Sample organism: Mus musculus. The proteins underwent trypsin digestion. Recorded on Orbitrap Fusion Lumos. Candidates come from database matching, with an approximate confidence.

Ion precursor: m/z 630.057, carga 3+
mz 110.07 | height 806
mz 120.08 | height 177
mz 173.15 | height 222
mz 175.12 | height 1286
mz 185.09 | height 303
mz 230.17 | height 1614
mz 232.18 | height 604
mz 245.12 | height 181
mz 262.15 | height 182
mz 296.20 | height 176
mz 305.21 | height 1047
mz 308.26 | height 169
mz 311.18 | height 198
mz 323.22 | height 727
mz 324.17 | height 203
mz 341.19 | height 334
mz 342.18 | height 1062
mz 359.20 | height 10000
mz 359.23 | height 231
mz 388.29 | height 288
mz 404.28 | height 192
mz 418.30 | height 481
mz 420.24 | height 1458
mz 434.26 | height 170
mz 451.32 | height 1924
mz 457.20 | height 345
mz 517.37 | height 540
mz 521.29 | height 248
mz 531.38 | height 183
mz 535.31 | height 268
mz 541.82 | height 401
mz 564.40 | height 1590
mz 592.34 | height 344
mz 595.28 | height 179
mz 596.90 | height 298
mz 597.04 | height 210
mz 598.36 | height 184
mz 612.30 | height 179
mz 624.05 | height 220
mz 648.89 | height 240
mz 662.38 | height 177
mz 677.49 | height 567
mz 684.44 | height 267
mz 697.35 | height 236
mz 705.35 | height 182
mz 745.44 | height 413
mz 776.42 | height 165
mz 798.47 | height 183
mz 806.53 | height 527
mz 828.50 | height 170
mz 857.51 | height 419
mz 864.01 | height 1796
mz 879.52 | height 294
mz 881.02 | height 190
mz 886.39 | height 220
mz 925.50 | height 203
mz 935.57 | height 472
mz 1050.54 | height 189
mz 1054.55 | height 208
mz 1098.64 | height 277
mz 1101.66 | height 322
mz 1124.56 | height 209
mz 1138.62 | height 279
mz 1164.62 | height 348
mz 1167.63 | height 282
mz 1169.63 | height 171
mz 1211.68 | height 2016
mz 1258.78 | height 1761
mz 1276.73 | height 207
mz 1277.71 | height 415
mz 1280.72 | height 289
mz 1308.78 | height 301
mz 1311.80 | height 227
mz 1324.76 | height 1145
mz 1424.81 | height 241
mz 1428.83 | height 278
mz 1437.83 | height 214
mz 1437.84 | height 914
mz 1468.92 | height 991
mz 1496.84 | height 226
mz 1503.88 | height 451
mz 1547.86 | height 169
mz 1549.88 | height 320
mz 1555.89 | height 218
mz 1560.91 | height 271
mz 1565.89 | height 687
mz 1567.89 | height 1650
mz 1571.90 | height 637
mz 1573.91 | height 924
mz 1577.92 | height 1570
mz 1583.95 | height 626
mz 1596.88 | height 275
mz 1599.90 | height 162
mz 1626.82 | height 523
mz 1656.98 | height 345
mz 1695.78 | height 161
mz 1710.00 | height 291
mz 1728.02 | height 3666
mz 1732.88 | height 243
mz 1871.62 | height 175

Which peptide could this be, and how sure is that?
[TMTpro]-DTK[TMTpro]EEILK[TMTpro]
Probability correct: 99%

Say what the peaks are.
ion	m/z
y1	451.32
y2	564.40
y3	677.49
y4	806.53
y5	935.57
y6++	684.44
y7	1468.92
b1	420.24
b2	521.29
b4++	541.82
b5	1211.68
b6	1324.76
b7	1437.84
p-H2O+++	624.05
tag ion	305.21

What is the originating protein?
Centrin-1 (Cetn1, P41209), residues 101 to 108 (other genes whose proteins hold it: 1).